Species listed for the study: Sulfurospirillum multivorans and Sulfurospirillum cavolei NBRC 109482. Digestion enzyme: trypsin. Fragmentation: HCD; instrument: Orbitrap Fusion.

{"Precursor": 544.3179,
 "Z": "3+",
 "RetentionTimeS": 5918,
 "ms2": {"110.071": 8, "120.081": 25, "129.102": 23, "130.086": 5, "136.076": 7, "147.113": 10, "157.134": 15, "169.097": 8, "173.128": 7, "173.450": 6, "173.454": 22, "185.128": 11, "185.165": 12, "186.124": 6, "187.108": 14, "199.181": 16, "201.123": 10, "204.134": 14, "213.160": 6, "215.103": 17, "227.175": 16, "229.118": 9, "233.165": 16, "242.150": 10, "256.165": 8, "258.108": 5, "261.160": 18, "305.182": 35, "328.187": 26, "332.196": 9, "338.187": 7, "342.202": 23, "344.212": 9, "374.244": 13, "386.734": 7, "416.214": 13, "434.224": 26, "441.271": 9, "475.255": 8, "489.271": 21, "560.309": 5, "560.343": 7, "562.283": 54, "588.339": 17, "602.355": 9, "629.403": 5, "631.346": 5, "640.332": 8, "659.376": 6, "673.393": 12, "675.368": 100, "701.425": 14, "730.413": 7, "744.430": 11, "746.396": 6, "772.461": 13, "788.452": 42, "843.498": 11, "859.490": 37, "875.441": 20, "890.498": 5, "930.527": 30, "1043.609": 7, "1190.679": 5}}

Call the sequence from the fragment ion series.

The uncharged mass of the precursor at m/z 544.3179 (3+) is 1629.932 Da.

In the y series, reading runs from the C-terminus and begins at water plus a proton (19.018):
y1 147.113: +128.095 = K
y2 204.134: +57.021 = G
y3 305.182: +101.048 = T
y4 434.224: +129.042 = E
y5 562.283: +128.059 = Q
y6 675.368: +113.085 = L/I
y7 788.452: +113.084 = L/I
y8 859.490: +71.038 = A
y9 930.527: +71.037 = A
y10 1043.609: +113.082 = L/I
y11 1190.679: +147.070 = F
MH+ - last y ion: 440.26 = an unread stretch

b ladder (N-terminus first), start = proton (1.007):
b2 215.103: +214.096 = a gap (could be D + V, in either order)
b3 328.187: +113.084 = L/I
b4 441.271: +113.084 = L/I
b5 588.339: +147.068 = F
b6 701.425: +113.086 = L/I
b7 772.461: +71.036 = A
b8 843.498: +71.037 = A

Combined: [gap 214.096]LLFLAALLQETGK. These steps give only the mass of each gap. L stands for leucine or isoleucine, which have the same mass.

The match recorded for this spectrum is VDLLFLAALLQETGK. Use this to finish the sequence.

VD weighs 214.095, for the gap of 214.096.
Whole peptide: calculated 1629.934 Da, measured 1629.932.

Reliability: 99%
Identified fragments:
  120.081 imm F
  129.102 y1-H2O
  130.086 y1-NH3
  147.113 y1
  157.134 internal LA-CO
  185.128 internal LA
  186.124 y2-H2O
  187.108 a2
  199.181 internal LL-CO
  201.123 internal DL-CO
  204.134 y2
  215.103 b2
  227.175 internal LL
  229.118 internal DL
  233.165 internal LF-CO
  242.150 internal LQ
  256.165 internal LAA
  258.108 internal QE
  261.160 internal LF
  305.182 y3
  328.187 b3
  332.196 internal FLA
  338.187 y6++
  342.202 internal DLL
  374.244 internal LLF
  416.214 y4-H2O
  434.224 y4
  441.271 b4
  489.271 internal DLLF
  560.343 a5
  562.283 y5
  588.339 b5
  675.368 y6
  701.425 b6
  772.461 b7
  788.452 y7
  843.498 b8
  859.490 y8
  930.527 y9
  1043.609 y10
  1190.679 y11